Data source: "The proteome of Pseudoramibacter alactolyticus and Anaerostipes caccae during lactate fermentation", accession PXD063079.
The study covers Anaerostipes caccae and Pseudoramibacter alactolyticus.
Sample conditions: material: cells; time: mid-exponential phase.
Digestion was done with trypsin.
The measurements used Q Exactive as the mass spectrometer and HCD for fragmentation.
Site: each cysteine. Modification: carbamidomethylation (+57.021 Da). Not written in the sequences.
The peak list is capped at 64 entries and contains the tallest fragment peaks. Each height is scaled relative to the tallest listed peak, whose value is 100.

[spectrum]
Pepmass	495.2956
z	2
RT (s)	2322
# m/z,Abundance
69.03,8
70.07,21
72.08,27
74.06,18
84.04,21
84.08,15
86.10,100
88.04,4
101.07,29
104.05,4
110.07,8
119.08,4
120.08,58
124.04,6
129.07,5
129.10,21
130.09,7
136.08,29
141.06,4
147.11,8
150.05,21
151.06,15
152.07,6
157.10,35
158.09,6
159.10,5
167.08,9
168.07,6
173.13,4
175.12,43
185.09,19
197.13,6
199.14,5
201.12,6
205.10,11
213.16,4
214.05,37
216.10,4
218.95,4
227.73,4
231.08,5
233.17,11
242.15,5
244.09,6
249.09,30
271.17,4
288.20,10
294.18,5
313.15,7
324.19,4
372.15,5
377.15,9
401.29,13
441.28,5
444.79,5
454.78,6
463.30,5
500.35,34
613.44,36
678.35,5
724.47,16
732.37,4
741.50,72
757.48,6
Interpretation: TM[Oxidation]QLVLLR
Assignment confidence: secure
Other contenders: none
Modified residues: oxidation on M2; Chemical formula: C43H80N12O12S; Monoisotopic mass: 988.5739 Da; Protein: 2,3-bisphosphoglycerate-dependent phosphoglycerate mutase (gpmA, E6MHG1); Position in protein: 2-9; Measured neutral mass: 988.577 Da
Assignments: immonium V = 72.08, a1 = 74.06, immonium Q-NH3 = 84.04, immonium L/I = 86.10, immonium Q = 101.07, immonium M = 104.05, y1-NH3 = 158.09, y1 = 175.12, b2-CH4SO = 185.09, int LV = 213.16, b2-H2O = 231.08, int QL = 242.15, b2 = 249.09, y2-NH3 = 271.17, y2 = 288.20, b3-CH4SO = 313.15, b3 = 377.15, y3 = 401.29, y4 = 500.35, y5 = 613.44, y6-NH3 = 724.47, y6 = 741.50